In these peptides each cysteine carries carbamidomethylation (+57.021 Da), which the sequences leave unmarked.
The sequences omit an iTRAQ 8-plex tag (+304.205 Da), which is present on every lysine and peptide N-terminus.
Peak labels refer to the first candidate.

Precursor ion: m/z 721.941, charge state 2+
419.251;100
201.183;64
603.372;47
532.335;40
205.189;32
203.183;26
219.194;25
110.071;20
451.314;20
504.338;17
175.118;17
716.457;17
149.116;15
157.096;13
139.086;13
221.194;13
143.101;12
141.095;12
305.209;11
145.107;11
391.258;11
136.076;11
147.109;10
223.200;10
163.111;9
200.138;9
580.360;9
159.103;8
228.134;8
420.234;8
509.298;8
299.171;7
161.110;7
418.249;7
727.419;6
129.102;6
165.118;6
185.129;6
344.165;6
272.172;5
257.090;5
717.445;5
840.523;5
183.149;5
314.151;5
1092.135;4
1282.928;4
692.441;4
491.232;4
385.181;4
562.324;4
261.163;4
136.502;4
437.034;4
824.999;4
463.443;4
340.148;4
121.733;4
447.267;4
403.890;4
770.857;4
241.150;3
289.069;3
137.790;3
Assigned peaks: 451.31 y1, 580.36 y2, 727.42 y3, 419.25 b1, 532.34 b2, 603.37 b3, 716.46 b4, 447.27 y5-H2O^2, 391.26 a1, 504.34 a2, 305.21 whole tag
What it could be:
1. NIALFEK	almost certain
Intensity explained: 36%
Source protein: GLNA, glutamine synthase (GLNA, B7G6Q6)
Observed mass: 1441.867 Da

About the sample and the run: Sample species: Phaeodactylum tricornutum. Sample conditions: material: cells. The protein sample was treated with trypsin for digestion. Analysis was carried out on LTQ Orbitrap Velos.